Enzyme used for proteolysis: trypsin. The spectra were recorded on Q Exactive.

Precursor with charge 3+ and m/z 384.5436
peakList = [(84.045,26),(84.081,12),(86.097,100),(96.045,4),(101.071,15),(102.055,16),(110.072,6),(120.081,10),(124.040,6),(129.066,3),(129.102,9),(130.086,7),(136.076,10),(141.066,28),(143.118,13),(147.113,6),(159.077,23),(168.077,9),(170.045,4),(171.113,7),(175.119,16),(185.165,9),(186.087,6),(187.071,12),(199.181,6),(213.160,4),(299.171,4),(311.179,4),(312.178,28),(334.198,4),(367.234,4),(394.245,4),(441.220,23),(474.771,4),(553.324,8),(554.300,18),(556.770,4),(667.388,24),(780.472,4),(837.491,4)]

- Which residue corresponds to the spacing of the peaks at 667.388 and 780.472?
  Between the peaks lies a gap of 113.084, matching leucine or isoleucine (L/I), for which the residue mass is 113.084.

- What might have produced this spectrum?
  GEQGILLEHR, probability 0.99

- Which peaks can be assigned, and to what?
  84.05 Imm-E-H2O
86.10 Imm-L/I
101.07 Imm-Q
102.06 Imm-E
110.07 Imm-H
143.12 internal GI-CO
159.08 a2
171.11 internal GI
175.12 y1
186.09 internal QG
187.07 b2
299.17 internal QGI
312.18 y2
334.20 y5 2+
441.22 y3
474.77 y8-NH3 2+
554.30 y4
667.39 y5
780.47 y6
837.49 y7

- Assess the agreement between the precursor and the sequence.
  Error -0.4 ppm vs. calculated m/z 384.5438.

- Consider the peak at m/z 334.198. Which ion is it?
  The identity of the m/z 334.198 peak is y5 2+: the last 5 residues (LLEHR), charge 2+.

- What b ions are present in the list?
  b2.

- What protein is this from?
  Peroxiredoxin-like 2A (DLA_Ib05040, E6ZHX8), residues 183 to 192; the same sequence is also encoded elsewhere (other genes: 1).